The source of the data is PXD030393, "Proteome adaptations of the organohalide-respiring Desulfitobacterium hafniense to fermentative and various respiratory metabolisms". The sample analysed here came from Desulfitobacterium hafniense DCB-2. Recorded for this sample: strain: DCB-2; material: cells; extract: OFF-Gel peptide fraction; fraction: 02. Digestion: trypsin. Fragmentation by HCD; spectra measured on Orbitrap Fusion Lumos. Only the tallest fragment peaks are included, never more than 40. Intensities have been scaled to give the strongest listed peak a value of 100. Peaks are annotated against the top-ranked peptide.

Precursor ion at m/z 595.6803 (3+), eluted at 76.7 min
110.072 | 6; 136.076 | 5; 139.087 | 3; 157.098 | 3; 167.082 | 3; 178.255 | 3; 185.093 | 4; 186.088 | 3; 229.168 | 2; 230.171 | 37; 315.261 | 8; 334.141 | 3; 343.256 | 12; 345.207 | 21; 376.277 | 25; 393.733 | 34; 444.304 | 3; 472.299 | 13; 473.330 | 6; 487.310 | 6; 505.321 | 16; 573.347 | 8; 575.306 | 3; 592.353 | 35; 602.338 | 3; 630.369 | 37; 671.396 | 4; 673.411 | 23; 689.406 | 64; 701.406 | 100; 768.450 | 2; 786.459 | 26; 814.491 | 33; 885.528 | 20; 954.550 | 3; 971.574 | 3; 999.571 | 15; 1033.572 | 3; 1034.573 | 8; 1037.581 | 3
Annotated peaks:
701.406,b5
689.406,y4
230.171,cleaved tag
630.369,b4
592.353,y3
393.733,y5^2+
814.491,b6
786.459,y5
376.277,y1
673.411,a5
345.207,y4^2+
885.528,b7
505.321,y2
999.571,b8
472.299,b2
343.256,b1
315.261,a1
573.347,b3
487.310,y2-H2O
671.396,y4-H2O
185.093,int PS
186.088,int AN
167.082,int PS-H2O
444.304,a2
157.098,int PS-CO
971.574,a8
768.450,y5-H2O
Possible identities: {"[TMT6plex]-IETGAIANPPSEK[TMT6plex]": "firm"}
Modified residues: a TMT 6/10/11-plex tag on the N-terminus and a TMT 6/10/11-plex tag on K13 | Intensity explained: 92% | Organism: Desulfitobacterium hafniense | Neutral mass: 1784.019 Da | Order taken from the database: none